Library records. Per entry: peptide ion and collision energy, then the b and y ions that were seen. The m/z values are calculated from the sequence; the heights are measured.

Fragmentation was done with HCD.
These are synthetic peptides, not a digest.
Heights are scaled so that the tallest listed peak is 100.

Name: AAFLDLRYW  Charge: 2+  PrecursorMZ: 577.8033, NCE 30
143.081   14 <b(2)>
205.097   5 <y(1)>
290.150   34 <b(3)>
368.160   6 <y(2)>
403.234   2 <b(4)>
433.232   2 <y(6)(2+)>
506.766   5 <y(7)(2+)>
518.261   2 <b(5)>
524.262   10 <y(3)>
637.346   51 <y(4)>
752.373   100 <y(5)>
787.446   7 <b(7)>
865.457   58 <y(6)>
950.509   5 <b(8)>
1012.525   29 <y(7)>
1083.562   4 <y(8)>

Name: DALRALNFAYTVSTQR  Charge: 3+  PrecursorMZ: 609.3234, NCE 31
175.119   11 <y(1)>
187.071   4 <b(2)>
303.178   4 <y(2)>
377.714   15 <b(7)(2+)>
404.225   17 <y(3)>
427.722   3 <y(7)(2+)>
451.248   22 <b(8)(2+)>
456.257   3 <b(4)>
486.767   10 <b(9)(2+)>
491.257   100 <y(4)>
527.294   3 <b(5)>
590.326   70 <y(5)>
618.822   5 <b(11)(2+)>
640.378   14 <b(6)>
691.373   97 <y(6)>
754.421   89 <b(7)>
820.449   2 <y(14)(2+)>
854.437   98 <y(7)>
901.489   54 <b(8)>
925.474   15 <y(8)>
972.526   80 <b(9)>
1135.589   15 <b(10)>
1236.637   3 <b(11)>

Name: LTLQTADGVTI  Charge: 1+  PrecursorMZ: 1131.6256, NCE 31
215.139   100 <b(2)>
233.150   26 <y(2)>
328.223   14 <b(3)>
456.282   42 <b(4)>
628.366   23 <b(6)>
743.393   56 <b(7)>
800.415   35 <b(8)>
899.483   42 <b(9)>
1000.531   37 <b(10)>